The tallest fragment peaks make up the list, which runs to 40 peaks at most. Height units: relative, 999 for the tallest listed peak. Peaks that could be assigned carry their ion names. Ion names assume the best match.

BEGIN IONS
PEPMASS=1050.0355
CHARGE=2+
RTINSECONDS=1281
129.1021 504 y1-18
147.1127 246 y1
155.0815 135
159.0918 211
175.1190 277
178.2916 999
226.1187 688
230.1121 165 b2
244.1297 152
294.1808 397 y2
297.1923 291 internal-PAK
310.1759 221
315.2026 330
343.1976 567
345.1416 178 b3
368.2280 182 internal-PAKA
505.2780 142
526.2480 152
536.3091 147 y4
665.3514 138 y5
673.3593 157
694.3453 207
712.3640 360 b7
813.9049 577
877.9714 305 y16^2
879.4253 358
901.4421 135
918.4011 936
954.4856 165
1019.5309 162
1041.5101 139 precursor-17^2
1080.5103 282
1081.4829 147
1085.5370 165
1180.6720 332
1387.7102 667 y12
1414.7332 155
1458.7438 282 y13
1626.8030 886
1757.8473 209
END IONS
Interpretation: TQDPAKAPNSPDVLEIEFK [90%]
PTMs: none | Elemental formula: C93H147N23O32 | Theoretical neutral mass: 2098.0582 Da | Precursor mass error: -0.9 ppm | Bonds covered: 8 of 18 | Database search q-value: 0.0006 | Organism: Mus musculus | Order taken from the database: T1-Q2, P4-K6, P8-L14, I16-E17
Likely also present: ATAVMPDGQFKDISLSEYK, charge 2, m/z 1050.52; its peaks: b3 244.1297, y2 310.1759, b4 343.1976, y4 526.2480, y14 1626.8030, y15 1757.8473

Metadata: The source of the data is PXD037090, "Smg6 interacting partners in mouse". In terms of species, the sample is from Mus musculus. Sample details: material: chromatoid body from testis; genotype: control (Smg6 floxed, Ngn3-Cre negative); extract: DDX4 immunoprecipitation (chromatoid body isolation). The peptides come from proteins digested with trypsin. Instrument: LTQ Orbitrap Elite (fragmentation by HCD).